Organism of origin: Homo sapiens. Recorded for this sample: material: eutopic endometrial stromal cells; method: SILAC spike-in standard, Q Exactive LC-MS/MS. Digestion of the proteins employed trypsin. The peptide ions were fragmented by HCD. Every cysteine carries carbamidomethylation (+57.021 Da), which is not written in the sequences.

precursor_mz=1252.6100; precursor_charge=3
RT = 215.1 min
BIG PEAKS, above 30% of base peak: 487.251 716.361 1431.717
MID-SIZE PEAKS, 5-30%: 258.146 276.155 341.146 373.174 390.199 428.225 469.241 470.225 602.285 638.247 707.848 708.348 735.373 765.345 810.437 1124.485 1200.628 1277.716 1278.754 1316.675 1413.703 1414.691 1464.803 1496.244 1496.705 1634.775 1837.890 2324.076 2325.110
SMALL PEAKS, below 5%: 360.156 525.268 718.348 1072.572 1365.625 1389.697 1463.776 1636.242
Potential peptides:
1) RYCVRPNSGIIDPGSTVTVSVMLQPFDYDPNEK with an M+1 precursor [about even]
2) RYCVRPNSGIIDPGSTVTVSVMLQ[Deamidated]PFDYDPNEK [less likely]
From protein: Vesicle-associated membrane protein-associated protein A (VAPA, Q9P0L0); Protein positions: 58-90
Fragment annotation (best match): y2-H2O at 258.146, y2 at 276.155, internal-PNE at 341.146, internal-PFD at 360.156, y3-NH3 at 373.174, y3 at 390.199, y4-H2O at 469.241, y4-NH3 at 470.225, y4 at 487.251, y5 at 602.285, internal-PFDYD at 638.247, b12-NH3²⁺ at 707.848, b12-NH3²⁺ M+1 at 708.348, b12²⁺ at 716.361, b5-NH3 at 718.348, b5 at 735.373, y6 at 765.345, y9 at 1124.485, b11 at 1316.675, y11 at 1365.625, b12-H2O at 1413.703, b12-NH3 at 1414.691, b12 at 1431.717, b29²⁺ at 1634.775, y21 at 2324.076